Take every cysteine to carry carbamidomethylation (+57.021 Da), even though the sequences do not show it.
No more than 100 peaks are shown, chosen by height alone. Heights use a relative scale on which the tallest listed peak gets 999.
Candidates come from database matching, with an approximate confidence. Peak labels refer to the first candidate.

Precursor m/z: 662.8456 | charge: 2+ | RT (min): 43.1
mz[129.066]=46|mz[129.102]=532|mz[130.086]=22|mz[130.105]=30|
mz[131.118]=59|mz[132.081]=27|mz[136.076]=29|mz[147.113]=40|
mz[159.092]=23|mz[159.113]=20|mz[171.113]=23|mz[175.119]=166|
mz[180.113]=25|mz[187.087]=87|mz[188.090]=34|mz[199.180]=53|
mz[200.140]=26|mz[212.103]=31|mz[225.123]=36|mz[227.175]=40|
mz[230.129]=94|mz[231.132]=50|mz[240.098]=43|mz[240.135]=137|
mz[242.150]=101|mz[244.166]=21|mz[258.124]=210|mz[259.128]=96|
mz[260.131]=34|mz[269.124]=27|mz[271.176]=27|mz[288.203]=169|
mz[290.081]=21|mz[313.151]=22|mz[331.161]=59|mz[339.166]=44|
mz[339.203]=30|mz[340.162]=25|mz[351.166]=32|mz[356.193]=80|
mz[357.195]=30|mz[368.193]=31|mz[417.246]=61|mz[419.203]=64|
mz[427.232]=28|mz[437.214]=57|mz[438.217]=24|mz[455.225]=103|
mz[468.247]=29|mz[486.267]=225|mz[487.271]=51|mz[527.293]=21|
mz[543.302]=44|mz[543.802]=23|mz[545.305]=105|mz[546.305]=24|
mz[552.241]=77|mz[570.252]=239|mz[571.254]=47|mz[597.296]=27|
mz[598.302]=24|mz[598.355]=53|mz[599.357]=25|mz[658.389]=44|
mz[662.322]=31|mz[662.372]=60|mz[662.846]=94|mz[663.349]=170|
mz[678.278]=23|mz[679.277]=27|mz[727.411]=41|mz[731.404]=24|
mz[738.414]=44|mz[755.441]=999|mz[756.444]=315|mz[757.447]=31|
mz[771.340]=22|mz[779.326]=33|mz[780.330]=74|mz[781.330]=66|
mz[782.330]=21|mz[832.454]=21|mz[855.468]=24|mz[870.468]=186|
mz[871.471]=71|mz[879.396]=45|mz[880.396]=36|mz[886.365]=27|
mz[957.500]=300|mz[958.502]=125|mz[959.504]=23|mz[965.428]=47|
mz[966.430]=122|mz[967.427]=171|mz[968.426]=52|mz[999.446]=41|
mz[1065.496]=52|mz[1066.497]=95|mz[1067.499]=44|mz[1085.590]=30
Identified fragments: y1 at 175.119, a2 at 212.103, b2 at 240.098, internal IQ at 242.150, y2-NH3 at 271.176, y2 at 288.203, internal KSD-H2O at 313.151, internal KSD at 331.161, internal PIQ at 339.203, b3-NH3 at 351.166, b3 at 368.193, y3 at 417.246, a4 at 427.232, b4-H2O at 437.214, b4-H2O+i at 438.217, b4 at 455.225, internal PIQE at 468.247, y4-H2O at 527.293, y9(2+) at 543.302, y9(2+)+i at 543.802, y4 at 545.305, y4+i at 546.305, b5-H2O at 552.241, b5 at 570.252, b5+i at 571.254, y5 at 658.389, parent(2+) at 662.846, y6-NH3 at 738.414, y6 at 755.441, y6+i at 756.444, y6+2i at 757.447, y7 at 870.468, y7+i at 871.471, y8 at 957.500, y8+i at 958.502, y8+2i at 959.504, y9 at 1085.590
Possible identities:
* (pyro)-QQKSDPIQEIR 99%
PTMs: cyclisation to pyroglutamate on the N-terminus | Calculated mass: 1323.6783 Da | Backbone bonds with an ion: 9 of 10 | Precursor neutral mass: 1323.677 Da | Order not shown by the fragments: Q1-Q2

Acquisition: Organism: Homo sapiens. Experimental condition: clinical group: histologically normal; time: fetal; material: heart; extract: basic reversed-phase peptide fractionation; method: basic reversed-phase fractionation, LTQ Orbitrap Elite; fraction: 02. Cleaved with trypsin. Ion dissociation was performed by HCD.